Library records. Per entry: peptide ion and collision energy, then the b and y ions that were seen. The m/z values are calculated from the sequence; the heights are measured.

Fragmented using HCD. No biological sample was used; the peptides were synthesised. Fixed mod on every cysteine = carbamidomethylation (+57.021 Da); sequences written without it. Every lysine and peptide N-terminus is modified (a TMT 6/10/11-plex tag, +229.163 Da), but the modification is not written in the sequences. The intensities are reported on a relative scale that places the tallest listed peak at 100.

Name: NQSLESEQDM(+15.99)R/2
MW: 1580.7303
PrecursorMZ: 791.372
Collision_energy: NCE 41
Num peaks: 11
175.119 77 y1
322.154 54 y2
344.213 92 b1
472.272 73 b2
559.304 100 b3
672.388 73 b4
801.430 96 b5
888.462 38 b6
1017.505 38 b7
1145.564 15 b8
1260.591 46 b9

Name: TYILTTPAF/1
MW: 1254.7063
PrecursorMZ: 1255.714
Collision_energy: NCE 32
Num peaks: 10
237.123 1 y2
331.218 17 b1
334.176 8 y3
435.224 2 y4
494.281 59 b2
607.365 100 b3
720.449 87 b4
821.497 76 b5
922.545 41 b6
1090.635 6 b8

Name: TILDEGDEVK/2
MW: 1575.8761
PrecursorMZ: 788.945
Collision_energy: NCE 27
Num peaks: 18
331.218 36 b1
376.276 54 y1
444.302 43 b2
475.344 32 y2
557.386 33 b3
604.387 71 y3
672.413 100 b4
719.414 6 y4
776.435 37 y5
801.456 25 b5
858.477 6 b6
905.478 84 y6
973.504 66 b7
1020.505 43 y7
1102.547 31 b8
1133.589 44 y8
1201.615 25 b9
1246.673 26 y9

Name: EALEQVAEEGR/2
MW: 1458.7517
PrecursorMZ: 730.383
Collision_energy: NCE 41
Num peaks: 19
175.119 59 y1
232.140 100 y2
359.213 93 b1
361.183 52 y3
430.250 89 b2
490.226 11 y4
543.334 76 b3
561.263 21 y5
660.331 14 y6
672.377 89 b4
788.390 22 y7
800.435 94 b5
899.504 19 b6
917.432 13 y8
970.541 10 b7
1030.516 10 y9
1099.583 5 b8
1101.553 25 y10
1228.626 1 b9

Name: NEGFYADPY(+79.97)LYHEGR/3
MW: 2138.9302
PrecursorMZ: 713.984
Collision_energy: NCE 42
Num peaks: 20
175.119 30 y1
181.095 4 y3^2+
232.140 35 y2
249.625 8 y4^2+
331.156 5 y5^2+
344.213 22 b1
361.183 28 y3
473.256 28 b2
498.242 45 y4
509.213 4 y7^2+
530.277 83 b3
557.740 30 y8^2+
661.305 45 y5
677.346 100 b4
774.389 29 y6
840.409 32 b5
911.446 13 b6
1017.419 16 y7
1026.473 35 b7
1114.472 27 y8

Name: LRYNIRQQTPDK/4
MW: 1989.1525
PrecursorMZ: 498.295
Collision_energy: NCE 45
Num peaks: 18
250.181 14 b2^2+
294.681 12 y3^2+
331.713 3 b3^2+
343.254 12 b1
345.205 4 y4^2+
349.220 6 b6^3+
376.276 100 y1
388.734 23 b4^2+
445.276 15 b5^2+
523.327 27 b6^2+
538.969 9 b11^3+
587.356 51 b7^2+
588.355 80 y3
651.386 4 b8^2+
689.403 3 y4
807.949 7 b11^2+
817.462 4 y5
889.546 4 b5

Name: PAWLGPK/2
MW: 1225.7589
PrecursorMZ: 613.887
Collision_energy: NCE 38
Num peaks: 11
327.223 3 b1
376.276 19 y1
398.260 63 b2
473.328 51 y2
530.350 100 y3
584.339 58 b3
643.434 45 y4
697.423 33 b4
754.445 18 b5
829.513 18 y5
900.550 7 y6

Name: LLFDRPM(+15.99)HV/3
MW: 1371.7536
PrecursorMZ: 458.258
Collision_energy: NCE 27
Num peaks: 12
118.086 18 y1
255.145 13 y2
328.171 16 y5^2+
343.254 5 b1
437.771 18 b5^2+
456.338 18 b2
486.297 3 b6^2+
499.233 5 y4
559.815 58 b7^2+
603.407 5 b3
628.345 100 b8^2+
718.434 13 b4